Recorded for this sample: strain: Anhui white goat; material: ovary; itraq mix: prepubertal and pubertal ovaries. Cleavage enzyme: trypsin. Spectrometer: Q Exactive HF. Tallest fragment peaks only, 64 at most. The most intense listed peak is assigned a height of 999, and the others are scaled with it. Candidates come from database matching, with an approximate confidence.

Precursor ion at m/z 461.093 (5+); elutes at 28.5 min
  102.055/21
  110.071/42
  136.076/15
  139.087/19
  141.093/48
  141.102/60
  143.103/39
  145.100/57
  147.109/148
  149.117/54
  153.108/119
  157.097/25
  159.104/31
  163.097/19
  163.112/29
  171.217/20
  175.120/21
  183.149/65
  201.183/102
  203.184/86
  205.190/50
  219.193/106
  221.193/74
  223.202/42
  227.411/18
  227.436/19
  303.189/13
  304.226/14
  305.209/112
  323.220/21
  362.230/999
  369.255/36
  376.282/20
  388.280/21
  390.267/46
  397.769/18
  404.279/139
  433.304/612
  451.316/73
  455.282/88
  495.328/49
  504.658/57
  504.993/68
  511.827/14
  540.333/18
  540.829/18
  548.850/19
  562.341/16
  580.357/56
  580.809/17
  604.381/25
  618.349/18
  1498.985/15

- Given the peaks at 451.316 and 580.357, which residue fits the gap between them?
  Gap of 129.041 observed, consistent with residue mass 129.043 for glutamate (E).

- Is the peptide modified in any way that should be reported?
  Yes, as follows: an iTRAQ 8-plex tag on the N-terminus, an iTRAQ 8-plex tag on K2, an iTRAQ 8-plex tag on K6 and an iTRAQ 8-plex tag on K10.

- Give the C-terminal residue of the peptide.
  Lysine [K].

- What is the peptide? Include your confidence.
  [iTRAQ8plex]-GK[iTRAQ8plex]DIGK[iTRAQ8plex]PIEK[iTRAQ8plex] - 0.99

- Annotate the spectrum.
    362.230 b1
  433.304 y1-H2O
  305.209 intact tag
  455.282 b3²⁺
  451.316 y1
  504.993 b6³⁺+i
  504.658 b6³⁺
  580.357 y2
  102.055 immonium E
  540.829 b5²⁺+i
  397.769 b2²⁺
  540.333 b5²⁺
  562.341 y2-H2O
  511.827 b4²⁺

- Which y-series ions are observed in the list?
  y1 and y2.

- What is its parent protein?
  Endothelial differentiation-related factor 1 (A0A8C2RX84), residues 157 to 166; it is shared, with other genes numbering 1.